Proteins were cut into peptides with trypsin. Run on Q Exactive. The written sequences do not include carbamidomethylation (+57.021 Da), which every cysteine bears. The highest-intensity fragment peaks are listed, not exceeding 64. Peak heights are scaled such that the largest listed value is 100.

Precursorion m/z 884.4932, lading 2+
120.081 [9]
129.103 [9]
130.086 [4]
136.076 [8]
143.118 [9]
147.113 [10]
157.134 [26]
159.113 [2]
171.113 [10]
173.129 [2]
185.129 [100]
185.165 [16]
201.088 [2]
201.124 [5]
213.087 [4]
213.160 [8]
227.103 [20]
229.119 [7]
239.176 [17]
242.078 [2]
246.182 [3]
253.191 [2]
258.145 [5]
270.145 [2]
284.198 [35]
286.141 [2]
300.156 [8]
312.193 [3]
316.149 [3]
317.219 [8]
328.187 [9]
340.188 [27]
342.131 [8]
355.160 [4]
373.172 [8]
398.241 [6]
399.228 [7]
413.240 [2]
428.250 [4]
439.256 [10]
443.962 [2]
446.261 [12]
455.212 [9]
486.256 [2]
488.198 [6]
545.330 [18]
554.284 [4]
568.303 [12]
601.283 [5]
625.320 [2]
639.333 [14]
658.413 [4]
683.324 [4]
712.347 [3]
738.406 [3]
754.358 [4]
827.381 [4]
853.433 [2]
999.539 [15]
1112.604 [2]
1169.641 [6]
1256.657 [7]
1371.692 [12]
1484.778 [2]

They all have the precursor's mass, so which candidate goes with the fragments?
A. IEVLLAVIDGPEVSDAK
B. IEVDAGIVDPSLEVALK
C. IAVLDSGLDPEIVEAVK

Answer C: IAVLDSGLDPEIVEAVK. Matches among the b and y ions: 1 for A, 1 for B and 12 for C.

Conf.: 0.99
Matched peaks: [(147.113, "y1"), (246.182, "y2"), (317.219, "y3"), (446.261, "y4"), (545.330, "y5"), (658.413, "y6"), (999.539, "y9"), (1169.641, "y11"), (1371.692, "y13"), (1484.778, "y14"), (185.129, "b2"), (284.198, "b3"), (129.103, "y1-H2O"), (130.086, "y1-NH3"), (428.250, "y4-H2O"), (157.134, "a2"), (143.118, "int. AV-CO"), (171.113, "int. AV"), (185.165, "int. VL-CO"), (201.088, "int. EA"), (201.124, "int. LD-CO"), (213.087, "int. DP"), (213.160, "int. VL"), (227.103, "int. PE"), (229.119, "int. LD"), (258.145, "int. SGL"), (286.141, "int. GLD"), (300.156, "int. VEA"), (316.149, "int. LDS"), (328.187, "int. VLD"), (340.188, "int. PEI"), (342.131, "int. DPE"), (373.172, "int. LDSG"), (413.240, "int. IVEA"), (439.256, "int. PEIV"), (455.212, "int. LDPE"), (639.333, "int. PEIVEA")]